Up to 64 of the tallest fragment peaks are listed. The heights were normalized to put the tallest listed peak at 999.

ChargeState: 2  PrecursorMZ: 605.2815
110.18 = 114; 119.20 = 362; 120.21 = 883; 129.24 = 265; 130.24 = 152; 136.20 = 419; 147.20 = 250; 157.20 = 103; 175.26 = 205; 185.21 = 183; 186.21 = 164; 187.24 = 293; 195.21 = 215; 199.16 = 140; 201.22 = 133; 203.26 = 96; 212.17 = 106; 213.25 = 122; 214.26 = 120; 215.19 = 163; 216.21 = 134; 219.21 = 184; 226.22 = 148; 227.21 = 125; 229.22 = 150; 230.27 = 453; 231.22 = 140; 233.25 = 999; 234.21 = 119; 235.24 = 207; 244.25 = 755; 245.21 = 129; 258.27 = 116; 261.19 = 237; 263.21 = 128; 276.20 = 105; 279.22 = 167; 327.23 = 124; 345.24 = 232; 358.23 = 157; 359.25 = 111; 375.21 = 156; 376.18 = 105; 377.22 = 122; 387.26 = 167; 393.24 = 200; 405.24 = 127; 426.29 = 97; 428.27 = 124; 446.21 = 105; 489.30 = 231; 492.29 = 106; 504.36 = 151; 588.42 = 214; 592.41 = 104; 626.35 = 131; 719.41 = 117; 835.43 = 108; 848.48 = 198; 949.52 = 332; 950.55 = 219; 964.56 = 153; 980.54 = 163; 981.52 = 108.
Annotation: 147.20 y1, 244.25 y2, 375.21 y3, 489.30 y4, 588.42 y5, 980.54 y8, 230.27 b2, 345.24 b3, 835.43 b7, 226.22 y2-H2O, 358.23 y3-NH3, 848.48 y7-NH3, 212.17 b2-H2O, 213.25 b2-NH3, 327.23 b3-H2O, 949.52 b8-NH3, 136.20 Y immonium, 950.55 b8-NH3 isotope, 981.52 y8 isotope
Match: TQDNYVNMPK
Assignment confidence: confident, 99%
Modified residues: none | Molecular formula: C51H80N14O18S | Theoretical neutral mass: 1208.5496 Da | Precursor mass error: -0.9 ppm | Backbone bonds with an ion: 7 of 9 | Source protein: receptor protein-tyrosine kinase (LOC413303, A0A7M7MLE0) | Protein positions: 1361-1370 | Species: Apis mellifera | Neutral mass: 1208.548 Da | Residues the ladder does not order: T1-Q2, N4-Y5

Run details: The sample is from Apis mellifera. Sample details: material: hemocytes; extract: cell-surface tryptic shaving peptides. Digestion protease: trypsin. MS/MS on Orbitrap Exploris 240, fragmentation by HCD. Expect fragment mass errors of up to 0.5 m/z.